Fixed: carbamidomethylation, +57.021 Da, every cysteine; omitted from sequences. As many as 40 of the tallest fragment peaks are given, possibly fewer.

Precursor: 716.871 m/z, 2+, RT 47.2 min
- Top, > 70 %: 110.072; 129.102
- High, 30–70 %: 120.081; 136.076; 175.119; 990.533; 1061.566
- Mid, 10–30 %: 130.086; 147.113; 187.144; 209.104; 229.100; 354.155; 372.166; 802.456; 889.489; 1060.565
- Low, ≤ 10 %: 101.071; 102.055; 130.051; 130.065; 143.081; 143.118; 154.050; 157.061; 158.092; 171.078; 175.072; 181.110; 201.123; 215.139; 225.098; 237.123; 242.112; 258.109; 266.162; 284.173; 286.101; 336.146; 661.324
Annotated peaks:
110.07 H immonium
1061.57 y10
120.08 F immonium
175.12 y1
990.53 y9
802.46 y7
889.49 y8
209.10 int. HA
372.17 b3
354.16 b3-H2O
225.10 int. SH
158.09 y1-NH3
Assignment: FSHATSPIGNVFR
Estimated confidence: 0.90
Mods: none | Share of listed intensity explained: 50% | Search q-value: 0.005 | Stretches of unproven order: F1-H3, P7-F12

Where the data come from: Biological source: Arabidopsis thaliana. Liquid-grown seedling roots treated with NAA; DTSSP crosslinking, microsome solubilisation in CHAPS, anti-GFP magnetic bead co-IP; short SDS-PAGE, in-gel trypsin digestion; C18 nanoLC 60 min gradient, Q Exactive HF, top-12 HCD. Experimental condition: strain: Col-0; material: roots; treatment: naphthyl acetic acid; dose: 5 µM; time: 3 days after treatment (17 days growth); medium: 0.3x Murashige and Skoog, 1% sucrose, liquid; extract: anti-GFP co-immunoprecipitation of crosslinked microsomes. Proteins were subjected to digestion with trypsin.